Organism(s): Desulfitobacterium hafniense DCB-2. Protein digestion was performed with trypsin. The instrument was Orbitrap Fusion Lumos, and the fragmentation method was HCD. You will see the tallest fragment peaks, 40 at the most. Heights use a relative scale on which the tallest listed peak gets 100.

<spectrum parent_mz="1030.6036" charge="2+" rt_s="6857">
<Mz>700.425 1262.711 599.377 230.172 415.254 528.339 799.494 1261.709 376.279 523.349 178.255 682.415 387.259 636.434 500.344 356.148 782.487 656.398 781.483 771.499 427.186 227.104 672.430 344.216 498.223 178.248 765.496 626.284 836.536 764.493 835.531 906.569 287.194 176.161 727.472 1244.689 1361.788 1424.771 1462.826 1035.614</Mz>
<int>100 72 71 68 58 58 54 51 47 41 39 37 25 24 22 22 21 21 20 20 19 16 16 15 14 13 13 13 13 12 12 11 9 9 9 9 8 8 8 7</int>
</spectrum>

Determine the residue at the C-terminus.
Lysine, K.

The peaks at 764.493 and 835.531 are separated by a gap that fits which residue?
The difference is 71.038, which corresponds to alanine (A), residue mass 71.037.

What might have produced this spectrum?
(tmt)-GGALATVPEEAAQLFK(tmt)
Certainty: 99%

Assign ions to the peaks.
mz,ion
376.279,y1
523.349,y2
636.434,y3
764.493,y4
835.531,y5
906.569,y6
1035.614,y7
1261.709,y9
287.194,b1
344.216,b2
415.254,b3
528.339,b4
599.377,b5
700.425,b6
799.494,b7
1424.771,b13
1244.689,y9-NH3
682.415,b6-H2O
781.483,b7-H2O
387.259,a3
500.344,a4
672.430,a6
771.499,a7
227.104,int. PE
356.148,int. PEE
427.186,int. PEEA
498.223,int. PEEAA
626.284,int. PEEAAQ
230.172,intact tag
1262.711,y9 13C